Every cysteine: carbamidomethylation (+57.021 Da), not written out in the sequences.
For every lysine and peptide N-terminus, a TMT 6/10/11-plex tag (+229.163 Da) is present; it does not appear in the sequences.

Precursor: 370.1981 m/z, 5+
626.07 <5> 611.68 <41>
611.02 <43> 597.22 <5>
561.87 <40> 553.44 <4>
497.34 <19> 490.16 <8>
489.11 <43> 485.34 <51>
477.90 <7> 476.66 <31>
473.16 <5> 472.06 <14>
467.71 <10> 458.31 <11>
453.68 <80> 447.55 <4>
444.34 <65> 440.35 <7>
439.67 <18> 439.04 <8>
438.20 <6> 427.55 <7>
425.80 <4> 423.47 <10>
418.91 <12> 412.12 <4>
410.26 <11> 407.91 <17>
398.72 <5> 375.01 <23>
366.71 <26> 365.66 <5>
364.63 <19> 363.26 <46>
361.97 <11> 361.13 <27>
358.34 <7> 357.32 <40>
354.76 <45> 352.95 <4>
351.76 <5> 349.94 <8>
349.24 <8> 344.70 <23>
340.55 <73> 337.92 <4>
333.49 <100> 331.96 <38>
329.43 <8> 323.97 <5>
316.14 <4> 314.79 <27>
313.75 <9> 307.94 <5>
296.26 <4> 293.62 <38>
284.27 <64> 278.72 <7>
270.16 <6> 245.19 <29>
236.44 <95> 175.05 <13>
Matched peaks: 175.05: y1 +R, 361.13: y2 +W, 489.11: y3 +Q, 245.19: y3^2, 313.75: y4^2 +H, 485.34: y7^2 +DEV, 314.79: b3^2 +RNQ, 439.67: b5^2 +LH, 497.34: b6^2 +D, 331.96: b6^3, 561.87: b7^2 +E, 611.68: b8^2 +V, 453.68: b9^3 +H, 366.71: p-18^5, 490.16: y3 13C
Putative IDs:
1) RNQLHDEVHQWR (confidence 99%)
Modified residues: only the fixed ones; Elemental formula: C77[13C]4H124N27[15N]O22; Explained intensity: 33%; Bonds covered: 8 of 11; Source protein: Neuroendocrine convertase 2 (Pcsk2, P21661); Position in protein: 418-429; Neutral mass: 1845.954 Da; Order taken from the database: R1-Q3, L4-H5

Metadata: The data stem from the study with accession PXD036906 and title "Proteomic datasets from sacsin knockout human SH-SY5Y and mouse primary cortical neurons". Taxonomy: Mus musculus. Proteins were proteolysed with trypsin. Ion dissociation was performed by CID. Fragment m/z values are accurate only to about 0.5.